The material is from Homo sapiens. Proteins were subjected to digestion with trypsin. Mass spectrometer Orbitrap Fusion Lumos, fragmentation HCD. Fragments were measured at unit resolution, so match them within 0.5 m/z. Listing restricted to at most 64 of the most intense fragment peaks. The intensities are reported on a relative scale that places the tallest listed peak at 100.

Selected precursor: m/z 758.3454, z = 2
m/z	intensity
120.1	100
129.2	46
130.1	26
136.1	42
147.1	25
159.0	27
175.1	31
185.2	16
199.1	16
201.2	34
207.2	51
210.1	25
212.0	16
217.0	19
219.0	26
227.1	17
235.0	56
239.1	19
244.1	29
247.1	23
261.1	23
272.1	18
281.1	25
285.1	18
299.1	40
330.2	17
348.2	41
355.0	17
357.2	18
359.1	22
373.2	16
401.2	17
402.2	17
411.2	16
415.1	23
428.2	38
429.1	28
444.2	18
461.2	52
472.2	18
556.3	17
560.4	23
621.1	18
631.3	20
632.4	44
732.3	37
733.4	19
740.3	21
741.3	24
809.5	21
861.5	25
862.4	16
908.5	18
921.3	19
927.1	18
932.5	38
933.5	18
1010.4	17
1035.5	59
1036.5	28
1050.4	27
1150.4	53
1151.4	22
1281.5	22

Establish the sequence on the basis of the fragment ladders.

The precursor appears at m/z 758.3454 with charge 2+; its neutral mass is 1514.676 Da.

y series | from C-terminus | start H2O + H+ (19.018):
y1 147.1: +128.1 = K/Q
y2 261.1: +114.0 = N
y3 348.2: +87.1 = S
y4 461.2: +113.0 = L/I
y5 560.4: +99.2 = V
y6 631.3: +70.9 = A
y7 732.3: +101.0 = T
y8 861.5: +129.2 = E
y9 932.5: +71.0 = A
y10 1035.5: +103.0 = C
y11 1150.4: +114.9 = D
y12 1281.5: +131.1 = M
Mass difference, last y ion to MH+: 234.2 = a gap that could be A + Y, or F + S, or H + P, or M(+15.99) + S

What the steps support is [234.2 Da]MDCAETAVLSN(K/Q); they leave the rest open. L is written for L/I.

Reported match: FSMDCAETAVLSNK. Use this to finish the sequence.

234.2 = FS (calculated 234.100)
Peptide mass: 1514.675 Da (calculated).

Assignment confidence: 0.99
What each peak is: 129.2 = y1-H2O, 147.1 = y1, 207.2 = a2, 217.0 = b2-H2O, 235.0 = b2, 244.1 = y2-NH3, 261.1 = y2, 330.2 = y3-H2O, 348.2 = y3, 444.2 = y4-NH3, 461.2 = y4, 560.4 = y5, 631.3 = y6, 732.3 = y7, 733.4 = y7 13C, 861.5 = y8, 862.4 = y8 13C, 932.5 = y9, 933.5 = y9 13C, 1035.5 = y10, 1036.5 = y10 13C, 1150.4 = y11, 1151.4 = y11 13C, 1281.5 = y12